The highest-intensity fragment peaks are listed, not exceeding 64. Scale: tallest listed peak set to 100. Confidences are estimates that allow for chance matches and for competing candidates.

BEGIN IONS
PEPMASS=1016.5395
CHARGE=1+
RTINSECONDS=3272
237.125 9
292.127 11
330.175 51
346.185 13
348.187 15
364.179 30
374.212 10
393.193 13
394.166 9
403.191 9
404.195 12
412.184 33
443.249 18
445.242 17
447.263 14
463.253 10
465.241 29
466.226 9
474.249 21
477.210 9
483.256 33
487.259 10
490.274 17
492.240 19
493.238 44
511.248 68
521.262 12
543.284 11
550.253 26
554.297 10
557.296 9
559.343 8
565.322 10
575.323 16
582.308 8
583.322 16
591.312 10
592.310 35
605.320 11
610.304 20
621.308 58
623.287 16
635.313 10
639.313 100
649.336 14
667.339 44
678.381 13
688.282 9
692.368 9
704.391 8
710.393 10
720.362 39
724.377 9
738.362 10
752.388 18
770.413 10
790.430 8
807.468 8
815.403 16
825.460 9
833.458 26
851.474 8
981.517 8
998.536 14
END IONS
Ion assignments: 511.248 b4+, 493.238 b4-H2O+, 667.339 b6+, 720.362 b7-H2O+, 592.310 b5-H2O+, 412.184 int. FTY, 483.256 a4+, 364.179 int. TYV, 833.458 b8-H2O+, 610.304 b5+, 752.388 y7-H2O+, 348.187 b3+, 649.336 b6-H2O+, 998.536 parent-H2O+, 738.362 b7+, 770.413 y7+, 394.166 int. FTY-H2O, 851.474 b8+
Suggested sequence: VFTYVGALF
Reliability: secure
Precursor error: -5.6 ppm | Matched intensity: 39% | Backbone bonds with an ion: 7 of 8 | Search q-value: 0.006 | Protein match: Reticulon-4 (RTN4, Q9NQC3) | Position in protein: 1127-1135 | Precursor neutral mass: 1015.532 Da | Order not shown by the fragments: V1-F2

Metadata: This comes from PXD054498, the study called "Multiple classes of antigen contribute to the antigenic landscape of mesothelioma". In terms of species, the sample is from Homo sapiens. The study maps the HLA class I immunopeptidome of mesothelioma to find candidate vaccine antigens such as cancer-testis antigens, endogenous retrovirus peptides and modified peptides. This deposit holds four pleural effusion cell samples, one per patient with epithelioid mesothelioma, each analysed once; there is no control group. Recorded for this sample: material: pleural effusion cells; clinical group: epithelioid malignant pleural mesothelioma; extract: HLA class I peptides (W6/32 immunoprecipitation). Proteolytic digestion was not part of the sample preparation. Acquisition was done on Bruker Daltonics timsTOF series.